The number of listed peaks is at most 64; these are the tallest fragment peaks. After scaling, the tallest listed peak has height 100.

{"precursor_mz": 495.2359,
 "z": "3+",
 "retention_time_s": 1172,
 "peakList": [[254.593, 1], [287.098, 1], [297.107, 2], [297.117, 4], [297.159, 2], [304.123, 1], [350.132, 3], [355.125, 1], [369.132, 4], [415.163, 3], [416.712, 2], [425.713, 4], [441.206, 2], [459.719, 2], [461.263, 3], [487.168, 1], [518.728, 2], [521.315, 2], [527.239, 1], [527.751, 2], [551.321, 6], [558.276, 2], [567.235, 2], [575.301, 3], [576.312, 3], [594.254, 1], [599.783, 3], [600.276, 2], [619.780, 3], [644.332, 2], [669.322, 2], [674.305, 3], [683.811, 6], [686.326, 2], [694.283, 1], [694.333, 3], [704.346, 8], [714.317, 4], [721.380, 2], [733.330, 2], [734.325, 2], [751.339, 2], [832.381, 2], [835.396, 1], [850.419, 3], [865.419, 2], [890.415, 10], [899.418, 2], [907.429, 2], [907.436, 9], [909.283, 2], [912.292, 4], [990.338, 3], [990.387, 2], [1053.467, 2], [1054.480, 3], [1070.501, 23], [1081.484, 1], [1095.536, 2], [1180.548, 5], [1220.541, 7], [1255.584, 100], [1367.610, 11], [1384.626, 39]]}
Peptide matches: {"VEGQYGEENFRR": "99%"}
PTMs: none
Molecular formula: C63H94N20O22
Theoretical neutral mass: 1482.6852 Da
Mass error: +0.5 ppm
Matched intensity: 70%
Source protein: TonB-dependent receptor (CCNA_00210, A0A0H3C4Q2)
Location: 178-189
Taxon: Caulobacter vibrioides
Matched peaks: y5 721.380, y6 850.419, y6^2+ 425.713, y7 907.436, y8 1070.501, y9^2+ 599.783, y10 1255.584, y11 1384.626, y3-NH3 461.263, y4-NH3 575.301, y5-NH3 704.346, y6-H2O^2+ 416.712, y7-NH3 890.415, y8-NH3 1053.467, y8-NH3^2+ 527.239, y9-H2O 1180.548, y10-NH3^2+ 619.780, y11-NH3 1367.610, y11-H2O^2+ 683.811, int. YGE 350.132

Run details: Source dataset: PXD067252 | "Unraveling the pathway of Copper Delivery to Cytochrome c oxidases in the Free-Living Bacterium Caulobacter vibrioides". Sample from Caulobacter vibrioides NA1000. Sample conditions: strain: NA1000; material: whole cells. Digested with trypsin. Measurements were performed with timsTOF Pro as the instrument.